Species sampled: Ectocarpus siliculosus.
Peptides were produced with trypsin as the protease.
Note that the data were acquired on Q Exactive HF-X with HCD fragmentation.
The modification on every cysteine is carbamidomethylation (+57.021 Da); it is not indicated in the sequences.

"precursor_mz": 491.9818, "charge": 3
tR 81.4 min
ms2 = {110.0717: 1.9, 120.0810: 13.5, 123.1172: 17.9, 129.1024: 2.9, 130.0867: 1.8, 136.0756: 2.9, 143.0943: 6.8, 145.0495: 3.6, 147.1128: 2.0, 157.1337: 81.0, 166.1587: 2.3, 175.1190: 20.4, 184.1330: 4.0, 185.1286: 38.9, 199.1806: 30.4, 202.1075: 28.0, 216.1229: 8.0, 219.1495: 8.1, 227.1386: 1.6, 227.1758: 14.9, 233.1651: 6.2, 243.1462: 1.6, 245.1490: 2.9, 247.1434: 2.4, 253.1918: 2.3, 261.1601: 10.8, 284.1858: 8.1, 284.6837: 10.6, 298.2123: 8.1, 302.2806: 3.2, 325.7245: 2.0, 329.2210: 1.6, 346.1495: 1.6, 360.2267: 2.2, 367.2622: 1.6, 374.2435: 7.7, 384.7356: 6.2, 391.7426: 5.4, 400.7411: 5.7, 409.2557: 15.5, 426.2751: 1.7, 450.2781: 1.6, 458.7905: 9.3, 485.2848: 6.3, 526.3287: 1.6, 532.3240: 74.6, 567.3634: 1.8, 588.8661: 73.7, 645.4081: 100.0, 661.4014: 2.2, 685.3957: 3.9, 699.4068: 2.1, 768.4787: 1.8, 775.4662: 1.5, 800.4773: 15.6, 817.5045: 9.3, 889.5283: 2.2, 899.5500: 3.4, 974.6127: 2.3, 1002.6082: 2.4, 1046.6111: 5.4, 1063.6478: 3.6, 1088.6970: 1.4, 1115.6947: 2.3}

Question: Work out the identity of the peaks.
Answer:
  120.0810 imm F
  136.0756 imm Y
  157.1337 a2
  175.1190 y1
  185.1286 b2
  199.1806 int. II-CO
  219.1495 int. FV-CO
  227.1758 int. II
  233.1651 int. IF-CO
  247.1434 int. FV
  261.1601 int. IF
  298.2123 b3
  360.2267 int. IFV
  374.2435 int. IIF
  400.7411 y6-NH3^2
  409.2557 y6^2
  450.2781 y7-NH3^2
  458.7905 y7^2
  532.3240 y8^2
  588.8661 y9^2
  645.4081 y10^2
  800.4773 y6-NH3
  817.5045 y6
  1046.6111 y8-NH3
  1063.6478 y8

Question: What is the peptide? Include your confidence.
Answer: AIIIFVPYRLLR (99%)

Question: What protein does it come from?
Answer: 40S ribosomal protein S7 (Esi_0055_0017, D7G463), residues 578 to 589.